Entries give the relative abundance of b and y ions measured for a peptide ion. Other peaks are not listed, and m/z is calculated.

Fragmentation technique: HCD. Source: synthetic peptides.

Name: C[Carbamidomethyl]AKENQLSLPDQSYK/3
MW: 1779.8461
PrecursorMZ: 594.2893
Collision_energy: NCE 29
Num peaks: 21
147.113 5 y1
232.075 4 b2
302.131 3 b5 2+
310.176 1 y2
366.161 14 b6 2+
369.177 27 y6 2+
397.208 5 y3
422.703 6 b7 2+
425.719 3 y7 2+
466.219 8 b8 2+
489.213 1 b4
525.267 10 y4
603.255 4 b5
640.294 7 y5
731.314 24 b6
737.346 100 y6
844.398 3 b7
850.430 15 y7
931.430 7 b8
937.463 41 y8
1050.547 4 y9

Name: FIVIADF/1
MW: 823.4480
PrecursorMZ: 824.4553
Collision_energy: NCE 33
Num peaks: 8
166.086 7 y1
261.160 100 b2
281.113 19 y2
352.150 6 y3
360.228 77 b3
465.234 4 y4
473.312 7 b4
544.349 2 b5

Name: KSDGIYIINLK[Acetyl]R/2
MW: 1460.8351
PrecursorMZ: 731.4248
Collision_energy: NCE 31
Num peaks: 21
175.119 11 y1
216.134 7 b2
331.161 16 b3
345.224 4 y2
388.183 3 b4
458.309 4 y3
501.267 22 b5
572.352 22 y4
664.330 10 b6
685.436 39 y5
777.414 10 b7
798.520 39 y6
890.498 6 b8
961.583 100 y7
1004.541 1 b9
1074.667 10 y8
1117.625 2 b10
1131.688 34 y9
1246.715 26 y10
1287.731 1 b11
1333.747 49 y11

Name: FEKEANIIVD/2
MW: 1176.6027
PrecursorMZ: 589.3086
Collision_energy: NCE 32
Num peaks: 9
233.113 56 y2
277.118 5 b2
360.172 5 b6 2+
416.714 13 b7 2+
534.256 6 b4
605.293 7 b5
719.336 42 b6
832.420 100 b7
945.504 32 b8

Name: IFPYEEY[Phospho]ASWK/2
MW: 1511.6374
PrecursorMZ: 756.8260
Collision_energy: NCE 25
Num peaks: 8
261.160 6 b2
626.750 100 y9 2+
700.284 9 y10 2+
734.291 1 y5
863.333 2 y6
992.376 3 y7
1155.439 4 y8
1252.492 18 y9

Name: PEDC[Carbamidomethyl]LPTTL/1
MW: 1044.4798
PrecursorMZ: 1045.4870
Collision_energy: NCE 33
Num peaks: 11
227.103 28 b2
233.150 12 y2
334.197 5 y3
342.130 93 b3
431.250 46 y4
502.160 100 b4
544.334 9 y5
615.244 55 b5
712.297 6 b6
813.345 3 b7
914.392 4 b8

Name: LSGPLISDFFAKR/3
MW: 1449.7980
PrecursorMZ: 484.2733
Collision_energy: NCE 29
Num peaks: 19
175.119 8 y1
201.123 21 b2
261.163 2 y4 2+
303.214 2 y2
355.198 23 b4
374.251 9 y3
435.727 20 y7 2+
468.282 12 b5
492.269 29 y8 2+
521.319 10 y4
548.811 17 y9 2+
597.338 41 y10 2+
625.848 59 y11 2+
668.398 18 b7
669.364 64 y12 2+
783.425 17 b8
870.447 100 y7
983.531 44 y8
1096.615 11 y9

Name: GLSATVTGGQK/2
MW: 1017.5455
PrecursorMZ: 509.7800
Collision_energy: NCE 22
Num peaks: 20
147.113 4 y1
171.113 38 b2
258.145 22 b3
329.182 8 b4
332.193 3 y3
345.693 6 y7 2+
381.211 2 y8 2+
389.214 15 y4
424.727 29 y9 2+
430.230 10 b5
481.269 2 y10 2+
490.262 39 y5
529.298 6 b6
589.330 40 y6
630.346 3 b7
690.378 76 y7
744.389 1 b9
761.415 34 y8
848.447 100 y9
872.447 2 b10

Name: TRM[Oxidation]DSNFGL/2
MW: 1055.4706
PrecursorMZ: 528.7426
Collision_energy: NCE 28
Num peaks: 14
132.102 40 y1
189.123 84 y2
258.156 3 b2
304.129 2 b5 2+
336.192 19 y3
361.150 12 b6 2+
405.191 2 b3
434.685 28 b7 2+
463.195 18 b8 2+
520.218 32 b4
607.250 10 b5
721.293 100 b6
868.362 76 b7
925.383 45 b8

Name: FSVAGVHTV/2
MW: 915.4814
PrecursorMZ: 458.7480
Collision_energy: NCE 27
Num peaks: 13
110.071 3 imm. H
219.134 4 y2
235.108 56 b2
334.176 10 b3
341.698 9 y7 2+
356.193 30 y3
405.213 4 b4
455.261 4 y4
512.283 48 y5
583.320 100 y6
682.388 80 y7
698.362 2 b7
769.420 56 y8